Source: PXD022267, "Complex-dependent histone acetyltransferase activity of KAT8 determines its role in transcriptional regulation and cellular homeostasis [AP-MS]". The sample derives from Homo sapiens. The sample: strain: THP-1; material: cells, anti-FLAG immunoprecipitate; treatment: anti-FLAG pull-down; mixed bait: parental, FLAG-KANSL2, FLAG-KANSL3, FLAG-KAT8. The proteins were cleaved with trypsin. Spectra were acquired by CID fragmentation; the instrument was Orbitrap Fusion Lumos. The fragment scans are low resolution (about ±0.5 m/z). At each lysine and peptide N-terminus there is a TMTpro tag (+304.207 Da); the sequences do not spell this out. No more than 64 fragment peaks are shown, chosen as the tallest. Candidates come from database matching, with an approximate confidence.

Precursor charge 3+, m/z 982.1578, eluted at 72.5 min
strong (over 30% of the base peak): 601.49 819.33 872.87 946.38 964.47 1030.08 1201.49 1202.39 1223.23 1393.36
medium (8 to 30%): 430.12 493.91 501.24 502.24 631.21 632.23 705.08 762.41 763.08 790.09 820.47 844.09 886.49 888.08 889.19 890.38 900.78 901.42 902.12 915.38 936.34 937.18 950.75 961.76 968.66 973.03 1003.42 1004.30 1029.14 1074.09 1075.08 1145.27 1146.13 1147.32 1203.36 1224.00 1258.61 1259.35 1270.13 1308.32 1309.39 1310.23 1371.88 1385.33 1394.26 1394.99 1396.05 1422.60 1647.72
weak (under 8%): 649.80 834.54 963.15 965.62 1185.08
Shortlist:
* IRGPEESQPPQLYAADEEEAPGTR 99%
PTMs: only the fixed ones; Theoretical neutral mass: 2943.4535 Da; Share of listed intensity explained: 43%; Backbone bonds with an ion: 13 of 23; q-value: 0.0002; From protein: Exosome complex component MTR3 (EXOSC6, Q5RKV6); Location: 8-31; Organism: Homo sapiens; Residues the ladder does not order: I1-G3, P4-E6, S7-Q8, P10-Q11, P21-T23
Peak assignments: 430.12 y4+, 501.24 y5+, 888.08 y8+, 1003.42 y9+, 1074.09 y10+, 1145.27 y11+, 1308.32 y12+, 872.87 y16++, 631.21 b3+, 493.91 b6++, 1201.49 b8+, 601.49 b8++, 649.80 b9++, 762.41 b11++, 819.33 b12++, 900.78 b13++, 1029.14 b16++, 1385.33 b23++, 963.15 b15-NH3++, 936.34 y17++ or b14++, 889.19 y8+ 13C, 1004.30 y9+ 13C, 1202.39 b8+ 13C